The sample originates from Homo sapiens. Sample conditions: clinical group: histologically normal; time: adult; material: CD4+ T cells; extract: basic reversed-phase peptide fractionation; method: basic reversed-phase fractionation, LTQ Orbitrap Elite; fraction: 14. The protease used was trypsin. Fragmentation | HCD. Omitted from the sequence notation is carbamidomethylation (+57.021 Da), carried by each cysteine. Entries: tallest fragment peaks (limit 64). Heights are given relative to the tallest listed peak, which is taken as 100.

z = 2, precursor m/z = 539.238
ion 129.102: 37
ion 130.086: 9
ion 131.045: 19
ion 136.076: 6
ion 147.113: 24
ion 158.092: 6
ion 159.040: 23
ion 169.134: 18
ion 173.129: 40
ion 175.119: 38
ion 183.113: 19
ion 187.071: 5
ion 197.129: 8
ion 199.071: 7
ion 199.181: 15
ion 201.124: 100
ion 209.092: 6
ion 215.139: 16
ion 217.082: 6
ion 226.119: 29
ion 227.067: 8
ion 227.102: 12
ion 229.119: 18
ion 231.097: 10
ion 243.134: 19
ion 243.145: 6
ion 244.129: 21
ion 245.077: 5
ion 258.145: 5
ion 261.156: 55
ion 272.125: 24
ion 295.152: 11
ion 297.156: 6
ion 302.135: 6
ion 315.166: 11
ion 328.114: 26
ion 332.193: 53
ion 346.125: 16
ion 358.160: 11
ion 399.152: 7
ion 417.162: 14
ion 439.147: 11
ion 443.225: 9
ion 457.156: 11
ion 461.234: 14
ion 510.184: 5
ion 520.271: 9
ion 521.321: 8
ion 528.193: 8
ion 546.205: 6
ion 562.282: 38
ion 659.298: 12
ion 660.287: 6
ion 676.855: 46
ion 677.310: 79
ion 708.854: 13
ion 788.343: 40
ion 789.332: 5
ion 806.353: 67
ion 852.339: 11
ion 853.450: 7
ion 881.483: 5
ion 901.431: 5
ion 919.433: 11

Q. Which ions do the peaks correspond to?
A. 147.113 y1 +K, 261.156 y2 +N, 332.193 y3 +A, 461.234 y4 +E, 562.282 y5 +T, 677.310 y6 +D, 806.353 y7 +E, 919.433 y8 +L, 159.040 b1 +(carb)-D, 272.125 b2 +L, 129.102 y1-H2O, 130.086 y1-NH3, 243.145 y2-H2O, 315.166 y3-NH3, 443.225 y4-H2O, 659.298 y6-H2O, 660.287 y6-NH3, 788.343 y7-H2O, 789.332 y7-NH3, 901.431 y8-H2O, 131.045 a1, 244.129 a2, 199.071 int. DT-H2O, 215.139 int. LE-CO, 217.082 int. DT, 227.067 int. ED-H2O, 231.097 int. TE, 243.134 int. LE, 245.077 int. ED, 302.135 int. TEA, 328.114 int. EDT-H2O, 346.125 int. EDT, 358.160 int. LED, 417.162 int. DTEA

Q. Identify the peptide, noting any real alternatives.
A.
- (carb)-DLEDTEANK - confident, 99%

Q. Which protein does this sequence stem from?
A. Structural maintenance of chromosomes protein 3 (SMC3, Q9UQE7), residues 419 to 427.